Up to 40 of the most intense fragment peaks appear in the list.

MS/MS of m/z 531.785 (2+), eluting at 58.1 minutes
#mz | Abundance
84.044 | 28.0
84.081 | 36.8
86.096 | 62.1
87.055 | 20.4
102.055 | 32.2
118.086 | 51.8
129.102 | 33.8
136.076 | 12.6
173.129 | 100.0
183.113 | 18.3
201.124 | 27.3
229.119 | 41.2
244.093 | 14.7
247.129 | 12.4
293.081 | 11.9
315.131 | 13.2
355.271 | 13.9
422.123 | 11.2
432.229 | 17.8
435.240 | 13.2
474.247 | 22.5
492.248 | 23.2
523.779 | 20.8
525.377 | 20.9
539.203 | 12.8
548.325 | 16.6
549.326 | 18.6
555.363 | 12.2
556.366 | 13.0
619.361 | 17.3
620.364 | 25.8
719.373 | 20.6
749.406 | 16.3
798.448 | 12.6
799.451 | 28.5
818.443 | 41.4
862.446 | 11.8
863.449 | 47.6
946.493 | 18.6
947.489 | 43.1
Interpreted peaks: 84.044: imm E-H2O; 86.096: imm L/I; 87.055: imm N; 102.055: imm E; 173.129: a2; 183.113: b2-H2O; 201.124: b2; 315.131: NEA internal; 435.240: y3; 548.325: y4; 555.363: y5-CH4SO; 619.361: y5; 798.448: y7-CH4SO; 862.446: y7
Top hit: SLNEAIM(ox)RL (0.99)
Modifications: oxidation on M7; Molecular formula: C44H79N13O15S; Explained intensity: 38%; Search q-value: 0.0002; Precursor neutral mass: 1061.555 Da; Stretches of unproven order: S1-L2, N3-E4, M7-L9

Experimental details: Sample from Homo sapiens. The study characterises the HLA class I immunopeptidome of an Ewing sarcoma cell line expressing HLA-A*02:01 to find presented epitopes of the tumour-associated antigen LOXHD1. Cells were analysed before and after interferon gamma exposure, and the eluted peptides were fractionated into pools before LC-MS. Recorded for this sample: run type: fraction series; strain: SK-N-MC expressing HLA-A*02:01; material: cells; health: Ewing sarcoma; treatment: interferon gamma; dose: 100 IU/mL; time: 24 h; extract: HLA class I peptides (bb7.2 immunoprecipitation); fraction: 5. Digestion protocol: none (no protease). Fragmentation by HCD; spectra measured on Orbitrap Fusion.